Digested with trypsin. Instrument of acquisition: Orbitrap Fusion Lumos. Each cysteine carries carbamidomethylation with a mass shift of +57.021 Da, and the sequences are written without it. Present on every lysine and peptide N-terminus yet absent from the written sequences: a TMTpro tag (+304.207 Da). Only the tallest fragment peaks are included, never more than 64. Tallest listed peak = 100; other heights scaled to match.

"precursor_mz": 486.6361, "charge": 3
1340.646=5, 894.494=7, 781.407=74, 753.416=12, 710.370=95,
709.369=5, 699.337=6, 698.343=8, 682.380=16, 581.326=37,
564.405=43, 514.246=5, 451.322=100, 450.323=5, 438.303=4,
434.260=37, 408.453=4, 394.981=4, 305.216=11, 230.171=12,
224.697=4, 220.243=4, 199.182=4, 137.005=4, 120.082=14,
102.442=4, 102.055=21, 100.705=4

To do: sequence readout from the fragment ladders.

At charge 3+, a precursor m/z of 486.6361 gives a neutral mass of 1456.886 Da.

b series, read from the N-terminus, beginning at a proton (1.007):
b1 434.260: +433.253 = E with the terminal +304.21
b2 581.326: +147.066 = F
b3 710.370: +129.044 = E
b4 781.407: +71.037 = A
b5 894.494: +113.087 = L/I
MH+ - H2O - last b ion: 545.39 = a gap consistent with K(+304.21) + L/I

So far the sequence reads EFEAL[gap 545.39], with masses in place of the unread parts. Mass does not tell L from I, so L stands for either.

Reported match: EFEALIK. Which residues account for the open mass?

IK(+304.21) accounts for the 545.39 gap (calc. 545.386).
Its calculated mass is 1456.879 Da, and the precursor gives 1456.886.

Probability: 0.98
Peak assignments: 451.32 y1 | 710.37 b3 | 781.41 b4 | 564.41 y2 | 581.33 b2 | 434.26 b1 | 102.06 imm E | 682.38 a3 | 120.08 imm F | 753.42 a4 | 305.22 intact tag | 894.49 b5